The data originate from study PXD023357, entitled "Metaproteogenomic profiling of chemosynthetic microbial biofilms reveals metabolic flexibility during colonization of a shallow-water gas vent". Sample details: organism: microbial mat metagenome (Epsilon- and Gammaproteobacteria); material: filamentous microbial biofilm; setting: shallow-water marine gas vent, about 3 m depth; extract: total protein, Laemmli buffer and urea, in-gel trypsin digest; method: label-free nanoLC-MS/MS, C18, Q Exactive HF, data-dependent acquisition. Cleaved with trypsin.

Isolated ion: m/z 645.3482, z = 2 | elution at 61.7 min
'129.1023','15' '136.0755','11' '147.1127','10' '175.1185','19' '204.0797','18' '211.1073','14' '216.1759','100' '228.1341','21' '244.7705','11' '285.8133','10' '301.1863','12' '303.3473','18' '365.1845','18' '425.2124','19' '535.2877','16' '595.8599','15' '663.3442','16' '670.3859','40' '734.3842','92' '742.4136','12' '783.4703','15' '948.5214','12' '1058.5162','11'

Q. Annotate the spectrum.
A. 147.11 is y1; 365.18 is y3; 535.29 is y5; 663.34 is y6; 734.38 is y7; 948.52 is y9; 228.13 is b2; 129.10 is y1-H2O; 301.19 is y3-CH4SO; 670.39 is y7-CH4SO; 783.47 is y8-CH4SO; 211.11 is b2-NH3; 425.21 is b4-H2O

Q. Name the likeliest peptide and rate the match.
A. INNTIAQGIM[+15.9949]AK [firm, 99%]

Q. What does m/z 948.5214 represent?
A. It is y9 at m/z 948.5214: the last 9 residues (TIAQGIMAK), charge 1+.

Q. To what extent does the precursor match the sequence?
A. Expected m/z 645.3477; deviation +0.7 ppm.

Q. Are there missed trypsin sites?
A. The peptide contains none.

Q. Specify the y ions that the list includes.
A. y1, y3, y5, y6, y7 and y9.